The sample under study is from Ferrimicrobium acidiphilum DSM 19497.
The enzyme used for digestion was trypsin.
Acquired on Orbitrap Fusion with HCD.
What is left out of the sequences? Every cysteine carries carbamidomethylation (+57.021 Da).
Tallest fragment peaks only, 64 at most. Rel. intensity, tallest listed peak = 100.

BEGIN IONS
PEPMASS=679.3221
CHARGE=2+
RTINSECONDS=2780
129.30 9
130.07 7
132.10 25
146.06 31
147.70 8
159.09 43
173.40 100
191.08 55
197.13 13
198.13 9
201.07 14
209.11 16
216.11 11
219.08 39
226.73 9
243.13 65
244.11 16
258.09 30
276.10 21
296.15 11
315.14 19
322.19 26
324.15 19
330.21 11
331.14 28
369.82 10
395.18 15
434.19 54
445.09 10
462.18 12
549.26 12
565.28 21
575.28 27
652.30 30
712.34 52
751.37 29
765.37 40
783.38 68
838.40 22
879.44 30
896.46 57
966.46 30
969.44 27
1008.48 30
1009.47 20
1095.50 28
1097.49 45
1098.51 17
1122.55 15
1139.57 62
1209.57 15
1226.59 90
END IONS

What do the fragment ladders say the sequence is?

Charge 2+ and m/z 679.3221 put the neutral mass of the precursor at 1356.630 Da.

y series (read from the C-terminus; start 19.018, water plus a proton):
y1 132.10: +113.08 = L/I
y? 575.28: +443.18 = unidentified residues
y? 712.34: +137.06 = H
y? 896.46: +184.12 = possibly A + L/I (order not shown)
y? 1139.57: +243.11 = possibly D + K, or G + W (order not shown)
y? 1226.59: +87.02 = S
The last y ion falls 131.05 short of MH+, which corresponds to M

b series, N-terminal end first, starting from the mass of a proton (1.007):
b2 219.08: +218.07 = possibly A + M(+15.99), or M + S (order not shown)
b3 276.10: +57.02 = G
b4 462.18: +186.08 = W
b? 783.38: +321.20 = unidentified residues
b? 969.44: +186.06 = W
b? 1097.49: +128.05 = Q
MH+ - H2O - last b ion: 242.14 = possibly E + L/I, or K + N (order not shown)

Joining the ladders at b 1097.49 and y 132.10: 129.05 = E

These steps get as far as MSGW[gap 184.12]HWQEL, leaving the gaps open. L stands for leucine or isoleucine, which have the same mass.

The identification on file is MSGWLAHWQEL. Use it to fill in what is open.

LA weighs 184.121, for the gap of 184.12.
The peptide's calculated mass is 1356.628 Da.

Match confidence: 99%
Fragment annotation: 132.10 -> y1; 159.09 -> W immonium; 191.08 -> a2; 201.07 -> b2-H2O; 209.11 -> internal AH; 216.11 -> internal GW-CO; 219.08 -> b2; 243.13 -> y2-H2O; 244.11 -> internal GW; 258.09 -> b3-H2O; 276.10 -> b3; 296.15 -> internal HW-CO; 315.14 -> internal WQ; 322.19 -> internal LAH; 324.15 -> internal HW; 331.14 -> internal SGW; 395.18 -> internal AHW; 434.19 -> a4; 462.18 -> b4; 549.26 -> b9++; 575.28 -> y4; 712.34 -> y5; 765.37 -> y6-H2O; 783.38 -> b7; 879.44 -> y7-NH3; 896.46 -> y7; 969.44 -> b8; 1097.49 -> b9; 1122.55 -> y9-NH3; 1139.57 -> y9; 1209.57 -> y10-NH3; 1226.59 -> y10